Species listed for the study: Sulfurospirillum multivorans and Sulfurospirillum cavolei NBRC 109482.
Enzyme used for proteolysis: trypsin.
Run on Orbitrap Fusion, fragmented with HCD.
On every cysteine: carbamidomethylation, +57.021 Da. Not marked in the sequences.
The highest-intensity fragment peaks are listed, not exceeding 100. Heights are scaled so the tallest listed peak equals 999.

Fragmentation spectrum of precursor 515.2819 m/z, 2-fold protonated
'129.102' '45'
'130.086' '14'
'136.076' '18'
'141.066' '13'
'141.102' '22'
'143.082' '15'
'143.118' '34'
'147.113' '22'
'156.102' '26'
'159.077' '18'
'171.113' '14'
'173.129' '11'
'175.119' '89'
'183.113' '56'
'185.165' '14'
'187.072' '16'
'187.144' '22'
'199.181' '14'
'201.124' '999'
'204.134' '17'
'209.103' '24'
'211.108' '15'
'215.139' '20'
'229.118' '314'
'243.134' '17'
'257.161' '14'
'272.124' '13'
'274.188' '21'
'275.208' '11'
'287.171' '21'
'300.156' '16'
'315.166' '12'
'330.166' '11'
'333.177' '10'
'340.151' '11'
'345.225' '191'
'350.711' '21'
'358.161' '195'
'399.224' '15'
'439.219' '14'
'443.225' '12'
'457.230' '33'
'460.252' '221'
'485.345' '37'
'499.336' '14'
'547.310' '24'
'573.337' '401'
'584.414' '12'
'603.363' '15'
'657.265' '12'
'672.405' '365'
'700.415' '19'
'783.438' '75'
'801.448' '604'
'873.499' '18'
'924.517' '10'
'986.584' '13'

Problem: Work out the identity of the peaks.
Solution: 143.118 internal AV-CO, 159.077 internal DA-CO, 171.113 internal AV, 175.119 y1, 187.072 internal DA, 201.124 a2, 211.108 b2-H2O, 215.139 internal IE-CO, 229.118 b2, 243.134 internal IE, 257.161 y2-NH3, 274.188 y2, 287.171 y5++, 300.156 internal IDA, 330.166 a3, 340.151 b3-H2O, 345.225 y3, 358.161 b3, 399.224 internal VIDA, 439.219 b4-H2O, 443.225 y4-NH3, 457.230 b4, 460.252 y4, 573.337 y5, 672.405 y6, 783.438 y7-H2O, 801.448 y7

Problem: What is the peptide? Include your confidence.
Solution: DIEVIDAVR (prob. 99%)

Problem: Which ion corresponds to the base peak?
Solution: m/z: 201.124 | Ion: a2 | Description: the first 2 residues (DI), charge 1+, minus CO

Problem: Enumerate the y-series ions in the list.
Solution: y1, y2, y3, y4, y5, y6 and y7.

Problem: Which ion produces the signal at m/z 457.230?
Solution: Ion: b4. m/z: 457.230. Corresponds to the first 4 residues (DIEV), charge 1+.